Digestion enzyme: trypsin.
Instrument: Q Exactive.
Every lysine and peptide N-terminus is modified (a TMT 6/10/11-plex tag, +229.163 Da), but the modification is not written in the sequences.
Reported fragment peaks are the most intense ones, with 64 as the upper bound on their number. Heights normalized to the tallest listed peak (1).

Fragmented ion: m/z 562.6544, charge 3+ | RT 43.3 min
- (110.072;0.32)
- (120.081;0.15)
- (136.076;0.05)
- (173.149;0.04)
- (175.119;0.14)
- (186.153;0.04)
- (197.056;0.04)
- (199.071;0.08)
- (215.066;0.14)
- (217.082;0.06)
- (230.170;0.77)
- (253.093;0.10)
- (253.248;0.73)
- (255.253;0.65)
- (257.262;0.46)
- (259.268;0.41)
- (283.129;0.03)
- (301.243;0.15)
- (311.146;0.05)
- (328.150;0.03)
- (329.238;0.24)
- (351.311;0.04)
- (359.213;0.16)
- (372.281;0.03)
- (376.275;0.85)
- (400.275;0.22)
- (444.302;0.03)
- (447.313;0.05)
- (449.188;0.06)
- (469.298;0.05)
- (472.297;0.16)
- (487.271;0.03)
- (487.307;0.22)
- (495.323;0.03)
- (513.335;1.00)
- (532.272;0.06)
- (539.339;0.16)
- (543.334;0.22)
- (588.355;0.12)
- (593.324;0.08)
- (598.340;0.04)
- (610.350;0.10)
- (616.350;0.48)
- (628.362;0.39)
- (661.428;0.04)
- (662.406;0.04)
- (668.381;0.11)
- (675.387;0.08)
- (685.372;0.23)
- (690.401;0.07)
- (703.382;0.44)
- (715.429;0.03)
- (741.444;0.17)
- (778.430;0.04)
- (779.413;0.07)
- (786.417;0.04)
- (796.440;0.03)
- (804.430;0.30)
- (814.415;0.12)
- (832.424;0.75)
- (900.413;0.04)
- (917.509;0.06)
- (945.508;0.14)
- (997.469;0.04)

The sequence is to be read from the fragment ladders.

Taking the precursor at m/z 562.6544 with its charge of 3+, we get a neutral mass of 1684.941 Da.

y ladder as read from the C-terminus, with water plus a proton (19.018) as the base:
y1 376.275: +357.257 = K(+229.16)
y2 513.335: +137.060 = H
y3 628.362: +115.027 = D
y4 741.444: +113.082 = L/I
Remainder from the last y ion to MH+: 944.50 = a gap that this step does not resolve

The b ions, taken from the N-terminus, build up from a proton (1.007):
b1 329.238: +328.231 = V with the terminal +229.16
b2 400.275: +71.037 = A
b3 487.307: +87.032 = S
b4 616.350: +129.043 = E
b5 703.382: +87.032 = S
b6 832.424: +129.042 = E
b7 945.508: +113.084 = L/I

The spectrum matches VASESELLDHK, whose calculated mass is 1684.940 Da. These steps cannot tell L from I.

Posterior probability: 99%
Annotation: 110.072 [immonium H], 199.071 [SE-H2O internal], 217.082 [SE internal], 230.170 [intact tag], 253.093 [DH internal], 301.243 [a1+], 329.238 [b1+], 372.281 [a2+], 376.275 [y1+], 400.275 [b2+], 469.298 [b3-H2O+], 487.307 [b3+], 495.323 [y2-H2O+], 513.335 [y2+], 588.355 [a4+], 598.340 [b4-H2O+], 610.350 [y3-H2O+], 616.350 [b4+], 628.362 [y3+], 675.387 [a5+], 685.372 [b5-H2O+], 703.382 [b5+], 741.444 [y4+], 804.430 [a6+], 814.415 [b6-H2O+], 832.424 [b6+], 917.509 [a7+], 945.508 [b7+]
Likely co-fragmented peptide: ELAFPGSSHEIDR, 3+, precursor 562.96. Ions: 175.119 [y1+], 472.297 [b2+], 532.272 [y4+], 543.334 [b3+], 690.401 [b4+], 900.413 [y8+], 997.469 [y9+]